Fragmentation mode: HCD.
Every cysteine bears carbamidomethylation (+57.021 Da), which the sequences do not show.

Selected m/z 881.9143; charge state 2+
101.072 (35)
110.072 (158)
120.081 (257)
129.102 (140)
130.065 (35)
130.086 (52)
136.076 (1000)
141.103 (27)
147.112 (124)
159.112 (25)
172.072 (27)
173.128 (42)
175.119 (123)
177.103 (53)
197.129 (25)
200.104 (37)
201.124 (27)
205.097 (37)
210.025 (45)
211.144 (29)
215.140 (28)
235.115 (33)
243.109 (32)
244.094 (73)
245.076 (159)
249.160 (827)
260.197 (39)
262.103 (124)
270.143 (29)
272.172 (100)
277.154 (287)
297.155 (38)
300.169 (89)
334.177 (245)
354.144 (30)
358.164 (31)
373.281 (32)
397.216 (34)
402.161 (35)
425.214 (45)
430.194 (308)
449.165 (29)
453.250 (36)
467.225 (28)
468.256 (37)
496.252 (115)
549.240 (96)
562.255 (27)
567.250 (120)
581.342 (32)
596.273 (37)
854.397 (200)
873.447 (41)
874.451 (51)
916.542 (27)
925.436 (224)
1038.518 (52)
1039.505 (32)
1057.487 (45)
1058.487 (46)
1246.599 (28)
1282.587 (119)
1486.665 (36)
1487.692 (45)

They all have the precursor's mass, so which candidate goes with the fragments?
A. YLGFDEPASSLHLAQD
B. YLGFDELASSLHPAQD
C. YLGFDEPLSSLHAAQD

B - YLGFDELASSLHPAQD. Matched b and y ions stand at 7 for A, 11 for B and 7 for C.

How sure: firm, 99%
Interpreted peaks:
ion	m/z
y2	262.103
y4	430.194
y5	567.250
y8	854.397
y9	925.436
y10	1038.518
y12	1282.587
y14	1486.665
b2	277.154
b3	334.177
b5	596.273
y2-18	244.094
y2-17	245.076
y5-18	549.240
a2	249.160
SL-28 internal	173.128
GF-28 internal	177.103
AQ internal	200.104
SL internal	201.124
GF internal	205.097
PAQ internal	297.155
SSLH internal	425.214
GFDE internal	449.165
Imm-Q	101.072
Imm-H	110.072
Imm-F	120.081
Imm-Y	136.076